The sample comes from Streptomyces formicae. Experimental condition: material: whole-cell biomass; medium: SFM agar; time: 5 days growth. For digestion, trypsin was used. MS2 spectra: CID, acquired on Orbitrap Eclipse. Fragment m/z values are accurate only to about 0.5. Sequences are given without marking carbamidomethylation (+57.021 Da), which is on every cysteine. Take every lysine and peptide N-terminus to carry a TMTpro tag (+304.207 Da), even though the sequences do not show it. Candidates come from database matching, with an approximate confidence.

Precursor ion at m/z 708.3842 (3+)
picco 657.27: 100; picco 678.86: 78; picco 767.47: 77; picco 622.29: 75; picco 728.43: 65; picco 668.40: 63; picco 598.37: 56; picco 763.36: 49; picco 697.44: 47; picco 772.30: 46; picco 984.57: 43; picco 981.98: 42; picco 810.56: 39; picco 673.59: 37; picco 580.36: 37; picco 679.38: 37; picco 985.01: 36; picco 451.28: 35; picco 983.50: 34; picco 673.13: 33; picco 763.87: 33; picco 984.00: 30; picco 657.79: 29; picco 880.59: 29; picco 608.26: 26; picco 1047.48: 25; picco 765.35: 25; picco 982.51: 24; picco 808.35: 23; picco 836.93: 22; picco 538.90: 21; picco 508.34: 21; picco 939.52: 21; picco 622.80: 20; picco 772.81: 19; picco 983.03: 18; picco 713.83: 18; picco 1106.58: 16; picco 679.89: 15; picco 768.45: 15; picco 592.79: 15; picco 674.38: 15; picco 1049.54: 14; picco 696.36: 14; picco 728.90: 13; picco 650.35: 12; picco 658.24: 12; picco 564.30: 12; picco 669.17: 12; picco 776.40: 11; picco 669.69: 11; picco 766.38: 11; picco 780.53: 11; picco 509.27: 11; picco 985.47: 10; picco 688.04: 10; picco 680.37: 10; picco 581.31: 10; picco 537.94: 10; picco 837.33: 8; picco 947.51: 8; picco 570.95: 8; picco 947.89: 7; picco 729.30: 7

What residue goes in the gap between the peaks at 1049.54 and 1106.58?
A difference of 57.04 is observed; it matches glycine (G), residue mass 57.02.

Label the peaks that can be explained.
y(1) 451.28
y(2) 508.34
y(3) 668.40
y(4) 767.47
y(5) 880.59
y(7) 2+ 537.94
y(12) 2+ 780.53
b(3) 564.30
b(5) 776.40
b(8) 1049.54
b(9) 1106.58
b(10) 2+ 622.29
b(11) 2+ 678.86
b(12) 2+ 728.43
b(13) 2+ 808.35
b(14) 2+ 836.93
y(3)-H2O 650.35
y(4) M+1 768.45

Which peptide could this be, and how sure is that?
* SGDLVSGEGHLVCGK, 0.99

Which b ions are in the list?
b3, b5, b8, b9, b10, b11, b12, b13 and b14.

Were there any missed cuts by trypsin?
Missed sites: 0.

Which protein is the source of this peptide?
L-threonine 3-dehydrogenase (tdh, A0A291QKU1), residues 81 to 95.